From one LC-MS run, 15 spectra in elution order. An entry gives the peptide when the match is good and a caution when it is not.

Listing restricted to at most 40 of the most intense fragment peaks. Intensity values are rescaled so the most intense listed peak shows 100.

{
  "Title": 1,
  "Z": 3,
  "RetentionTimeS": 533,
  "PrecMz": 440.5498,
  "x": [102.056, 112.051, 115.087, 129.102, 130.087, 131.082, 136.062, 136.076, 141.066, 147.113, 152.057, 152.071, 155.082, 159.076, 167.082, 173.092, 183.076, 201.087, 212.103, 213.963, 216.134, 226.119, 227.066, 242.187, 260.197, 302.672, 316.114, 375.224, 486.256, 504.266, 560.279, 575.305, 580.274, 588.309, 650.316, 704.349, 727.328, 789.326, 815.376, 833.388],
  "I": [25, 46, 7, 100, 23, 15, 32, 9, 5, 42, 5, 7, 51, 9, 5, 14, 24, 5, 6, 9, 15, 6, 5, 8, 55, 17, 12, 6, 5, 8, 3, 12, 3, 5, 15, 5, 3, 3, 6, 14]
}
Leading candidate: unidentified

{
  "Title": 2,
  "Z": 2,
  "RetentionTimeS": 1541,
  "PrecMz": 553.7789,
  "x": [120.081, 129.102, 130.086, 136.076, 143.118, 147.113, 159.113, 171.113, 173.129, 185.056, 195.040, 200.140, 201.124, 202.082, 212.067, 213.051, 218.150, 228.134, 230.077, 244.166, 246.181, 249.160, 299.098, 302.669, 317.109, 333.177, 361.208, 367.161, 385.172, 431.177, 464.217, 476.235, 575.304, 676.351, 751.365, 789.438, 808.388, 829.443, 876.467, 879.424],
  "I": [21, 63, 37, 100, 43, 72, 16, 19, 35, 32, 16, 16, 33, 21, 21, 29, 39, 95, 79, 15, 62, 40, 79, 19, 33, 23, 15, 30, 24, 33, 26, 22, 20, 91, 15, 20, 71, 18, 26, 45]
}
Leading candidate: DNSITVDDVK with an M+1 precursor
Confidence: near certain, 99%
Assignments: 147.113 (y1), 246.181 (y2), 361.208 (y3), 476.235 (y4), 575.304 (y5), 676.351 (y6), 789.438 (y7), 876.467 (y8), 230.077 (b2), 317.109 (b3), 129.102 (y1-H2O), 130.086 (y1-NH3), 212.067 (b2-H2O), 213.051 (b2-NH3), 299.098 (b3-H2O), 202.082 (a2), 173.129 (int. SI-CO), 201.124 (int. SI), 431.177 (int. TVDD)

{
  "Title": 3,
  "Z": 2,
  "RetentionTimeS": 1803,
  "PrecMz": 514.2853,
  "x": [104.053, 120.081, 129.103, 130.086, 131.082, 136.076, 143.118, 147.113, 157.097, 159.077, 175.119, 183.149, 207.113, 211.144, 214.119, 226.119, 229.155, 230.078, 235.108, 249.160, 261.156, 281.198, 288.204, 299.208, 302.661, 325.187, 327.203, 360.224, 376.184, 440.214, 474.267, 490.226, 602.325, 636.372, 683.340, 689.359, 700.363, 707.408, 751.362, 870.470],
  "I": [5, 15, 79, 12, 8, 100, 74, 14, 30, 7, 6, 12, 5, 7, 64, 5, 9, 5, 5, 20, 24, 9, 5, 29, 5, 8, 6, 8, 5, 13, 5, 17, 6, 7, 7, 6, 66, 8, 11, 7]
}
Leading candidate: GVGIPINDNK with an M+1 precursor
Confidence: near certain, 99%
Assignments: 147.113 (y1), 261.156 (y2), 376.184 (y3), 490.226 (y4), 700.363 (y6), 870.470 (y8), 157.097 (b2), 214.119 (b3), 327.203 (b4), 130.086 (y1-NH3), 683.340 (y6-NH3), 129.103 (a2), 299.208 (a4), 183.149 (int. IP-CO), 211.144 (int. IP), 230.078 (int. ND), 325.187 (int. PIN), 440.214 (int. PIND)

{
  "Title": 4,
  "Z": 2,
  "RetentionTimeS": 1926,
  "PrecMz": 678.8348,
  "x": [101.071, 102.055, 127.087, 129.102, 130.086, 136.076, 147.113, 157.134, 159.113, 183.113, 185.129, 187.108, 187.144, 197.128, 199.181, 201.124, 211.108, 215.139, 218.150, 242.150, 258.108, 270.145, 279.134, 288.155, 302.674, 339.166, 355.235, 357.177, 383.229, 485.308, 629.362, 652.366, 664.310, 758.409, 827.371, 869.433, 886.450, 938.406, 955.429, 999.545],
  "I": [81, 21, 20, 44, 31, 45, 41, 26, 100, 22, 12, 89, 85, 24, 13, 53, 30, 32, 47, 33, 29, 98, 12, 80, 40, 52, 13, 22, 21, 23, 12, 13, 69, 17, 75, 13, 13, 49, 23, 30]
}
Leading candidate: SVTIQYGGSMNAK with an M+1 precursor
Confidence: near certain, 99%
Assignments: 147.113 (y1), 218.150 (y2), 664.310 (y7), 827.371 (y8), 955.429 (y9), 187.108 (b2), 288.155 (b3), 129.102 (y1-H2O), 130.086 (y1-NH3), 201.124 (y2-NH3), 938.406 (y9-NH3), 270.145 (b3-H2O), 383.229 (b4-H2O), 159.113 (a2), 187.144 (int. TI-CO), 197.128 (int. TI-H2O), 215.139 (int. TI), 242.150 (int. IQ), 101.071 (imm. Q), 136.076 (imm. Y)

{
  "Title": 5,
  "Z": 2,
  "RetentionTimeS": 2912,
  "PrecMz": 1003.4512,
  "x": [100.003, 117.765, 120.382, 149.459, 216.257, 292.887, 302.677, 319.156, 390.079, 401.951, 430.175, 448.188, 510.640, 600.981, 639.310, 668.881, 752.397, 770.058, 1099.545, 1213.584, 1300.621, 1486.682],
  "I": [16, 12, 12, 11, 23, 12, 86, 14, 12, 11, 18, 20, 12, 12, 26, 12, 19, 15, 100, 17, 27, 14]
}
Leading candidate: MTNTADASNPSYLYAETR with an M+1 precursor
Confidence: very likely, 90%
Assignments: 639.310 (y5), 752.397 (y6), 1099.545 (y9), 1213.584 (y10), 1300.621 (y11), 1486.682 (y13), 448.188 (b4), 430.175 (b4-H2O)

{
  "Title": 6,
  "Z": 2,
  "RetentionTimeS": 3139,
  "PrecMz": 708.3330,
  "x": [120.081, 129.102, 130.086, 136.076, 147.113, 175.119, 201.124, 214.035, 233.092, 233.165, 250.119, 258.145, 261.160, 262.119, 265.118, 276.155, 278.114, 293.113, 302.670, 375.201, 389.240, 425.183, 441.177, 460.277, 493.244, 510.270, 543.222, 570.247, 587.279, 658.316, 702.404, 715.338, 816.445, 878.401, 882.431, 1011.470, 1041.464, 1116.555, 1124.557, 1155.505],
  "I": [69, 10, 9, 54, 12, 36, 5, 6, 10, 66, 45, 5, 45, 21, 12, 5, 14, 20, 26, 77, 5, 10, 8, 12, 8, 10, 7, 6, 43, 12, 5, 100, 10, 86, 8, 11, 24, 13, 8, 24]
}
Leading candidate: not identified

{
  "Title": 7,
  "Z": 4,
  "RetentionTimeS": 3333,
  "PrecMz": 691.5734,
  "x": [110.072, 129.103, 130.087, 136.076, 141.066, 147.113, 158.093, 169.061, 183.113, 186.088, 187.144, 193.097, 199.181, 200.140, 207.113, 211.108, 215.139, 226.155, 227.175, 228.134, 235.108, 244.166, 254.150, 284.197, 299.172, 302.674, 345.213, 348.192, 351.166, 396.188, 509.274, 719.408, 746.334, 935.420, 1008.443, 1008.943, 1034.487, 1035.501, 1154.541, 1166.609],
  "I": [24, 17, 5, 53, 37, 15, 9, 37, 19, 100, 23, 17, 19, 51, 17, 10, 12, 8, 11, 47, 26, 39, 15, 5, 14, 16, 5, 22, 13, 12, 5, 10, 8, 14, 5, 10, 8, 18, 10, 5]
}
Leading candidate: ANLNLGYDYQHGENHSNDFINTPK with an M+2 precursor
Confidence: likely, 80%
Assignments: 147.113 (y1), 244.166 (y2), 345.213 (y3), 719.408 (y6), 1035.501 (y9), 1008.443 (y17^2+), 186.088 (b2), 299.172 (b3), 129.103 (y1-H2O), 130.087 (y1-NH3), 226.155 (y2-H2O), 169.061 (b2-NH3), 396.188 (b4-NH3), 509.274 (b5-NH3), 158.093 (a2), 200.140 (int. NL-CO), 228.134 (int. NL), 110.072 (imm. H), 136.076 (imm. Y), 1008.943 (y17^2+ iso1)

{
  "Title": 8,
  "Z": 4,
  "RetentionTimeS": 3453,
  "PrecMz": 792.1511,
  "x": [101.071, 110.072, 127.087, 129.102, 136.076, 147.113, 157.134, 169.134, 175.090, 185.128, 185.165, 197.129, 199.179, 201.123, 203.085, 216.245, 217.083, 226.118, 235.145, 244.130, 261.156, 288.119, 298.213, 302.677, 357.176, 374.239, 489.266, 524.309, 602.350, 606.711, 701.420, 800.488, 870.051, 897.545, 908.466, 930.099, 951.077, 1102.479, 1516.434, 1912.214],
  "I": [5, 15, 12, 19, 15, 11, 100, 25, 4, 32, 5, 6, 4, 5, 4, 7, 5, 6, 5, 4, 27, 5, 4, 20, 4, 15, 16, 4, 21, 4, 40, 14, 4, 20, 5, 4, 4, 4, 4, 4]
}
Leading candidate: AIIENMHVYN[Deamidated]GPNHPHEAQNPVVIDINK with an M+1 precursor
Confidence: toss-up, 45%
Next best: AIIENMHVYNGPNHPHEAQNPVVIDINK with an M+2 precursor - long shot, 25%; AIIENMHVYNGPN[Deamidated]HPHEAQNPVVIDINK with an M+1 precursor - long shot, 10%
The 1 Da shift has two readings: isotope or deamidation.
Assignments under the best match: 147.113 (y1), 261.156 (y2), 374.239 (y3), 489.266 (y4), 602.350 (y5), 701.420 (y6), 800.488 (y7), 897.545 (y8), 185.128 (b2), 298.213 (b3), 908.466 (b8), 129.102 (y1-H2O), 244.130 (y2-NH3), 157.134 (a2), 169.134 (int. PV-CO), 197.129 (int. PV), 357.176 (int. IEN), 524.309 (int. PVVID), 101.071 (imm. Q), 110.072 (imm. H), 136.076 (imm. Y)

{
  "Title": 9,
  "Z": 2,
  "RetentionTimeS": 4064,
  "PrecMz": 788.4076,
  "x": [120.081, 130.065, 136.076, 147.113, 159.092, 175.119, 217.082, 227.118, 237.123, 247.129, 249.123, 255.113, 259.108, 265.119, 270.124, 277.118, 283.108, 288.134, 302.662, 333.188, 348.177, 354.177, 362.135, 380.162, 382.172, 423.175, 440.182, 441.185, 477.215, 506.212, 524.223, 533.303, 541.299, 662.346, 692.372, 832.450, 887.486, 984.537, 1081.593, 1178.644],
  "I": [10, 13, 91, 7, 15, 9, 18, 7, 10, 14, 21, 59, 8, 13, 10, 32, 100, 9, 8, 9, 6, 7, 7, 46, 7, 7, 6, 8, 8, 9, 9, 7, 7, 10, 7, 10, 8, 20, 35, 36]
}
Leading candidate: WTLNNNGLETVTGR with an M+1 precursor
Confidence: likely, 80%
Assignments: 175.119 (y1), 333.188 (y3), 533.303 (y5), 662.346 (y6), 832.450 (y8), 288.134 (b2), 270.124 (b2-H2O), 159.092 (imm. W)

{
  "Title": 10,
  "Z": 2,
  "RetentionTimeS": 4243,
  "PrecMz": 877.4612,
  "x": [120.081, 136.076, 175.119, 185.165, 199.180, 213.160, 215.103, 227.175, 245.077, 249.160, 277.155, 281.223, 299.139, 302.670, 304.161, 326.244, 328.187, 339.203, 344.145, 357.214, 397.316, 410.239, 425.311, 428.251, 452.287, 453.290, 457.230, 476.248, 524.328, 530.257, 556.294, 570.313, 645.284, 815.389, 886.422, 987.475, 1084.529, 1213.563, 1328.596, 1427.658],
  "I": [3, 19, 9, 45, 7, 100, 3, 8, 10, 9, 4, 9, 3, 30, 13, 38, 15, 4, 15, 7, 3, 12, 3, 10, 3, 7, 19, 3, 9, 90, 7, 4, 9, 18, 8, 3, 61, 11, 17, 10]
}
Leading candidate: VLIVDEPTAGLDPEER with an M+1 precursor
Confidence: near certain, 99%
Assignments: 175.119 (y1), 304.161 (y2), 530.257 (y4), 645.284 (y5), 815.389 (y7), 886.422 (y8), 987.475 (y9), 1084.529 (y10), 1213.563 (y11), 1328.596 (y12), 1427.658 (y13), 213.160 (b2), 326.244 (b3), 425.311 (b4), 185.165 (a2), 397.316 (a4), 199.180 (int. LI-CO), 215.103 (int. VD), 227.175 (int. LI), 245.077 (int. DE), 328.187 (int. IVD), 344.145 (int. VDE), 457.230 (int. IVDE)

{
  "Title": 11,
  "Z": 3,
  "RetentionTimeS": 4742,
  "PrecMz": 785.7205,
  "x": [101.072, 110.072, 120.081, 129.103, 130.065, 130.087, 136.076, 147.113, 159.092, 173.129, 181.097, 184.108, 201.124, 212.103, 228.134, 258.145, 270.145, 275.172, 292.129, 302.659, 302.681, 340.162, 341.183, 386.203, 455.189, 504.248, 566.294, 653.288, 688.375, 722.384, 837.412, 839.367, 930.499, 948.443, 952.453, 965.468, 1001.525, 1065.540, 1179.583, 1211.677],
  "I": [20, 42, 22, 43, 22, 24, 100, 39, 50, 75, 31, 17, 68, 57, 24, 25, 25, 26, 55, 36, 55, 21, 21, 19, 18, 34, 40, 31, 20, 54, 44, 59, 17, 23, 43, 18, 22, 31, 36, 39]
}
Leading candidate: unknown

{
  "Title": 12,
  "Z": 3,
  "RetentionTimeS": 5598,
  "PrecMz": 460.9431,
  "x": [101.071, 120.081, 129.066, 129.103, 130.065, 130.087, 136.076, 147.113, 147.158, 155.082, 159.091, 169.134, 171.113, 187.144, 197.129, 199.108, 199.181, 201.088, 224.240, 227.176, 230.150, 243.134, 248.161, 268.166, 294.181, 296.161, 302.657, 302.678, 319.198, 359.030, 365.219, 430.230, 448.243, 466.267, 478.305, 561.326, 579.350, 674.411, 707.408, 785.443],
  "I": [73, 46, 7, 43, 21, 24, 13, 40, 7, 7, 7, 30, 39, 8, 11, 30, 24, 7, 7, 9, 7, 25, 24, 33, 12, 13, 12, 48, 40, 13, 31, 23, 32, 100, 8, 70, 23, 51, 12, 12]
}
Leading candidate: unassigned

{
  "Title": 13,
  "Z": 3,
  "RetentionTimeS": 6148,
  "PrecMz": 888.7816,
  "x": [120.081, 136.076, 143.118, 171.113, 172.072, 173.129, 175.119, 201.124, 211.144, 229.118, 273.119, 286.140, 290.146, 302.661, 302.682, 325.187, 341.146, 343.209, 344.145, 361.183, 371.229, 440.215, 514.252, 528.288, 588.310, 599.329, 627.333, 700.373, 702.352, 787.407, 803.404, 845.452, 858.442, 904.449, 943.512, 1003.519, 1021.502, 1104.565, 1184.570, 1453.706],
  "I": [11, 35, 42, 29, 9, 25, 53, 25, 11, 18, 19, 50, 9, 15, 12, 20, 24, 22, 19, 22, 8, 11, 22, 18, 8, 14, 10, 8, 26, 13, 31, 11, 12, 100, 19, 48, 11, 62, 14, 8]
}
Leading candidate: VAGAGAVGLGGDYDGVTM[Oxidation]LPVGLEDVSK with an M+1 precursor
Confidence: toss-up, 40%
Assignments: 943.512 (y9), 171.113 (b2), 143.118 (a2), 136.076 (imm. Y)

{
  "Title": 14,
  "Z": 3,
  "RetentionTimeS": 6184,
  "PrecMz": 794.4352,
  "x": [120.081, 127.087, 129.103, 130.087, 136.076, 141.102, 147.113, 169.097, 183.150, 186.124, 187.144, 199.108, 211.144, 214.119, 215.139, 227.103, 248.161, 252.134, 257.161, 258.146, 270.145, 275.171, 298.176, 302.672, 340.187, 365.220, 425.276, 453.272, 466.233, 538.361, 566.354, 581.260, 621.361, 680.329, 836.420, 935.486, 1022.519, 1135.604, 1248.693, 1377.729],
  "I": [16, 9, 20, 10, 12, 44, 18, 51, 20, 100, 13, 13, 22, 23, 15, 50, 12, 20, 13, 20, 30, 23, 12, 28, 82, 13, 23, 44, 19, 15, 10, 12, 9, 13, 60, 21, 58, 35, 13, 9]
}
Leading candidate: NVPATITTPLSPDHLFATIDQK with an M+2 precursor
Confidence: toss-up, 60%
Assignments: 147.113 (y1), 275.171 (y2), 302.672 (y5^2+), 214.119 (b2), 129.103 (y1-H2O), 130.087 (y1-NH3), 257.161 (y2-H2O), 258.146 (y2-NH3), 466.233 (b5-NH3), 186.124 (a2), 252.134 (int. PAT-H2O), 270.145 (int. PAT), 298.176 (int. PLS), 120.081 (imm. F)

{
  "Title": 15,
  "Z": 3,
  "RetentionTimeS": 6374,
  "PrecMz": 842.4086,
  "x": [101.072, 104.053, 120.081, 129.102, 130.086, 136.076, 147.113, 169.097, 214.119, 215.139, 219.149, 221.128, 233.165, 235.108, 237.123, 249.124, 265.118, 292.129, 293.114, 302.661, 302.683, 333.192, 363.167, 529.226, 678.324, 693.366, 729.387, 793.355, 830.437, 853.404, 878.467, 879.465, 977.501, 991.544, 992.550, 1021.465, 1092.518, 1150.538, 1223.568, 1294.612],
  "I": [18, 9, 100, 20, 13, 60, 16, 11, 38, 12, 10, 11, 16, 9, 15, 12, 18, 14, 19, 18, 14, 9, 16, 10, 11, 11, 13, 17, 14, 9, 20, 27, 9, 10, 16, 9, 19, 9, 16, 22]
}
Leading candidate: GGVFTYEIAYQAMDFTGHTSTVK with an M+2 precursor
Confidence: very likely, 90%
Assignments: 147.113 (y1), 729.387 (y7), 830.437 (y8), 977.501 (y9), 1092.518 (y10), 1223.568 (y11), 1294.612 (y12), 793.355 (y14^2+), 214.119 (b3), 129.102 (y1-H2O), 130.086 (y1-NH3), 221.128 (int. FT-CO), 235.108 (int. AY), 237.123 (int. TY-CO), 249.124 (int. FT), 265.118 (int. TY), 292.129 (int. YQ), 293.114 (int. YE), 363.167 (int. AYQ), 101.072 (imm. Q), 104.053 (imm. M), 120.081 (imm. F), 136.076 (imm. Y)

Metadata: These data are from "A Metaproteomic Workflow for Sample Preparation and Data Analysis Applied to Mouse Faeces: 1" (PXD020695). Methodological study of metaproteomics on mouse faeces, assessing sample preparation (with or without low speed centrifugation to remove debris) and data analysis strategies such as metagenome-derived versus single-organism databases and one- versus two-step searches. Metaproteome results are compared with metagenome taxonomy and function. Sample conditions: organism: mouse gut metagenome; material: faeces. The protease here was trypsin. Instrument: Q Exactive HF, HCD.